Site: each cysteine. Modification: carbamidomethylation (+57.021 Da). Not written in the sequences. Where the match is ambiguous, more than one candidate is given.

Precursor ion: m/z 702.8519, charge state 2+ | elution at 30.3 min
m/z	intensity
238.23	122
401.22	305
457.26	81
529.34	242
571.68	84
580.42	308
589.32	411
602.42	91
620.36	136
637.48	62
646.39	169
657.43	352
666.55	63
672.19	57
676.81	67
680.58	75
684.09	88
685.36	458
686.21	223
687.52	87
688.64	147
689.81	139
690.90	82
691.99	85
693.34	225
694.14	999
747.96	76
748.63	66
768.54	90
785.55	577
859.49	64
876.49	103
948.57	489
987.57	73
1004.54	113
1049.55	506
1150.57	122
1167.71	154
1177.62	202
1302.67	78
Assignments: 238.23 (y2); 401.22 (y3); 529.34 (y4); 657.43 (y5); 785.55 (y6); 948.57 (y7); 1049.55 (y8); 1177.62 (y9); 589.32 (y9^2); 646.39 (y10^2); 457.26 (b4); 620.36 (b5); 876.49 (b7); 1004.54 (b8); 1167.71 (b9); 580.42 (y9-H2O^2); 637.48 (y10-H2O^2); 602.42 (b5-H2O); 859.49 (b7-NH3); 987.57 (b8-NH3); 1150.57 (b9-NH3); 694.14 (parent-H2O^2)
Best match: INQTYQQQYGR(+6) (0.99)
PTMs: a heavy SILAC label on R11
Formula: C54[13C]6H91N19O20
Calculated monoisotopic mass: 1403.6889 Da
Matched intensity: 72%
Bonds covered: 9 of 10
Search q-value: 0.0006
Source protein: Annexin A4 (Anxa4, P97429)
Residues whose order the peaks leave open: G10-R11

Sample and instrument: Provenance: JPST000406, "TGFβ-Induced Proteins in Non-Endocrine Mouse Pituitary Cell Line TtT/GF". organism=Mus musculus. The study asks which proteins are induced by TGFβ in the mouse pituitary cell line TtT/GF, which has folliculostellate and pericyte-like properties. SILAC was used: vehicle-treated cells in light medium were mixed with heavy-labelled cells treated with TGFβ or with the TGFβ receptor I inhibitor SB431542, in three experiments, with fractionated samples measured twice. Sample conditions: strain: TtT/GF; material: cultured cells; silac mix: vehicle (light) and SB431542 TGFβ receptor I inhibitor (heavy); fraction: fraction 19. The digest was prepared with trypsin. The mass spectrometer was LTQ Orbitrap. Fragments were measured at unit resolution, so match them within 0.5 m/z.